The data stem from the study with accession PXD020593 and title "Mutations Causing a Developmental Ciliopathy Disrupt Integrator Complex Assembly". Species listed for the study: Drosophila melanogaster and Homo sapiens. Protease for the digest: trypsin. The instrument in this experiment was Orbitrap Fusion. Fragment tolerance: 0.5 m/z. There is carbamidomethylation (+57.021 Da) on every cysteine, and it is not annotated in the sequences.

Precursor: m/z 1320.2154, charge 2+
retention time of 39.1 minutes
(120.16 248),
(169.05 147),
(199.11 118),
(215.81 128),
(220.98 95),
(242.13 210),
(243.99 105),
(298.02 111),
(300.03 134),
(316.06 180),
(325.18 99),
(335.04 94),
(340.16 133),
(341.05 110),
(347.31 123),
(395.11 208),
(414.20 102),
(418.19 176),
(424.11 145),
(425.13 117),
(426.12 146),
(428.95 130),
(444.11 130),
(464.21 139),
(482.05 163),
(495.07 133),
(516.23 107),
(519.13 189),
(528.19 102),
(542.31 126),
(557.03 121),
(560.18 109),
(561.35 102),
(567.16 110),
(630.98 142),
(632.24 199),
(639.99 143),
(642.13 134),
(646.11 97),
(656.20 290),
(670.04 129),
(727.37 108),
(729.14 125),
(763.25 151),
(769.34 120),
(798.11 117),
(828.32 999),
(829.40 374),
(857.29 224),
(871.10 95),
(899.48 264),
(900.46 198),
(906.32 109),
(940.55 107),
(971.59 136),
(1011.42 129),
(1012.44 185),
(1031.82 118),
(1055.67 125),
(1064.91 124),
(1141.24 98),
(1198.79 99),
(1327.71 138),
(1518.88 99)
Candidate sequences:
1. VLQSLDISDNNLDAELAPVLTAISK	high
Modifications: none | Calculated monoisotopic mass: 2638.4065 Da | Explained intensity: 32% | Bond coverage: 11 of 24 | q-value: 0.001 | Residues the ladder does not order: V1-D6, S8-D9, N10-L12, D13-E15, P18-V19, I23-K25
Assignments:
(120.16 248) unknown,
(169.05 147) unknown,
(199.11 118) unknown,
(215.81 128) unknown,
(220.98 95) unknown,
(242.13 210) unknown,
(243.99 105) unknown,
(298.02 111) unknown,
(300.03 134) unknown,
(316.06 180) unknown,
(325.18 99) unknown,
(335.04 94) unknown,
(340.16 133) unknown,
(341.05 110) unknown,
(347.31 123) y3,
(395.11 208) unknown,
(414.20 102) unknown,
(418.19 176) y4,
(424.11 145) unknown,
(425.13 117) unknown,
(426.12 146) unknown,
(428.95 130) unknown,
(444.11 130) unknown,
(464.21 139) unknown,
(482.05 163) unknown,
(495.07 133) unknown,
(516.23 107) unknown,
(519.13 189) y5,
(528.19 102) unknown,
(542.31 126) unknown,
(557.03 121) unknown,
(560.18 109) unknown,
(561.35 102) unknown,
(567.16 110) unknown,
(630.98 142) unknown,
(632.24 199) y6,
(639.99 143) unknown,
(642.13 134) unknown,
(646.11 97) unknown,
(656.20 290) b6,
(670.04 129) unknown,
(727.37 108) unknown,
(729.14 125) unknown,
(763.25 151) unknown,
(769.34 120) b7,
(798.11 117) unknown,
(828.32 999) y8,
(829.40 374) y8 iso1,
(857.29 224) unknown,
(871.10 95) unknown,
(899.48 264) y9,
(900.46 198) unknown,
(906.32 109) unknown,
(940.55 107) unknown,
(971.59 136) b9,
(1011.42 129) unknown,
(1012.44 185) y10,
(1031.82 118) unknown,
(1055.67 125) unknown,
(1064.91 124) unknown,
(1141.24 98) unknown,
(1198.79 99) unknown,
(1327.71 138) y13,
(1518.88 99) unknown